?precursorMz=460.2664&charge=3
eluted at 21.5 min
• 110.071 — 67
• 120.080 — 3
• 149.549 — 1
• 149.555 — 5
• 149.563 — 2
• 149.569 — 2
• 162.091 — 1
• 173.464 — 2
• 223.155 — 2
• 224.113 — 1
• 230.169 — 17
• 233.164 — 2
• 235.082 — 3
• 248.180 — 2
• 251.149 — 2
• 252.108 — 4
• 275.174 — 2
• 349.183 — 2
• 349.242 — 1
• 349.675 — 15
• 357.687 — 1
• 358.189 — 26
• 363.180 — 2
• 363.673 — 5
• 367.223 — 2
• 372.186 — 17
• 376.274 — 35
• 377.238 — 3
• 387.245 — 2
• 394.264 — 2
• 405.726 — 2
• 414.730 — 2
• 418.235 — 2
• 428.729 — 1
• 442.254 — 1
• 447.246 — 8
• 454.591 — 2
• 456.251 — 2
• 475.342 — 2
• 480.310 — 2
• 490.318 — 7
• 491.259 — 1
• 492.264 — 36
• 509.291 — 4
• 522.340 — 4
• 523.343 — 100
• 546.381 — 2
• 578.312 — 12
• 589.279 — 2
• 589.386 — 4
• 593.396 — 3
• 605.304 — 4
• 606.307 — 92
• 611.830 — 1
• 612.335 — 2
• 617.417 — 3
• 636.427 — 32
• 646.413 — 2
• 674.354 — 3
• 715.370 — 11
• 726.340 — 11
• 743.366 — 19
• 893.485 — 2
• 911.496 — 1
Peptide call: (tmt)-FDNHLFK(tmt)
Probability correct: 0.99
Mass error: -2.7 ppm; Protein: Ubiquitin interaction domain-containing protein (CTHT_0028720, G0S7T2); Protein positions: 711-717; Protein's organism: Chaetomium thermophilum
Interpreted peaks: imm(H) at 110.071, imm(F) at 120.080, internal HL-CO at 223.155, internal NH-CO at 224.113, cleaved tag at 230.169, internal HL at 251.149, internal NH at 252.108, a1 at 349.242, b4-H2O++ at 363.180, b4-NH3++ at 363.673, b4++ at 372.186, y1 at 376.274, b1 at 377.238, y4++ at 387.245, b5++ at 428.729, prec-NH3+++ at 454.591, b2 at 492.264, y2 at 523.343, a3 at 578.312, b3-NH3 at 589.279, b3 at 606.307, y3 at 636.427, a4 at 715.370, b4-NH3 at 726.340, b4 at 743.366

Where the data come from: The biological material was derived from Thermochaetoides thermophila. The sample: strain: CGMCC 3.17990; material: mycelium; medium: CCM medium; time: 3 days growth; temperature: 30, 50 and 55 °C mixed in one TMT set; fraction: 14. The digesting enzyme was trypsin. Tandem mass spectra were obtained on Q Exactive Plus by means of HCD fragmentation.